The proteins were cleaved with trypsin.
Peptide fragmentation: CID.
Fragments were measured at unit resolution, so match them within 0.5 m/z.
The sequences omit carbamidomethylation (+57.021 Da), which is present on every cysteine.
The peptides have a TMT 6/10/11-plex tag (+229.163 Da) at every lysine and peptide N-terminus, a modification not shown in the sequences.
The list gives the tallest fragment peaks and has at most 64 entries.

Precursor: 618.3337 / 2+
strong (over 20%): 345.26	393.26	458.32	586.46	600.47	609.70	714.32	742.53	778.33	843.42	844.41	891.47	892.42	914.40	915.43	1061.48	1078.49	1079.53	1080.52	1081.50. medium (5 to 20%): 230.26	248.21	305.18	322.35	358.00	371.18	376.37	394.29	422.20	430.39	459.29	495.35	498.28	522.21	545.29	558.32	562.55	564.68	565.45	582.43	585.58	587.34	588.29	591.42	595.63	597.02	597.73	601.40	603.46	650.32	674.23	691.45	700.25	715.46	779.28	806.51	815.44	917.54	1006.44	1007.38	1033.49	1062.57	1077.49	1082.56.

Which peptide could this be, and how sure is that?
DIQQEAFR (confidence 0.99)

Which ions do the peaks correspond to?
609.70 [precursor-H2O^2+], 843.42 [b5], 393.26 [y3], 914.40 [b6], 891.47 [y7], 586.46 [b3], 345.26 [b1], 714.32 [b4], 844.41 [b5 M+1], 458.32 [b2], 1061.48 [b7], 915.43 [b6 M+1], 892.42 [y7 M+1], 778.33 [y6], 1062.57 [b7 M+1], 394.29 [y3 M+1], 430.39 [a2], 587.34 [b3 M+1], 650.32 [y5], 779.28 [y6 M+1], 305.18 [y2-NH3], 715.46 [b4 M+1], 558.32 [a3], 522.21 [y4], 322.35 [y2]

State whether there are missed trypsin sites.
It has none.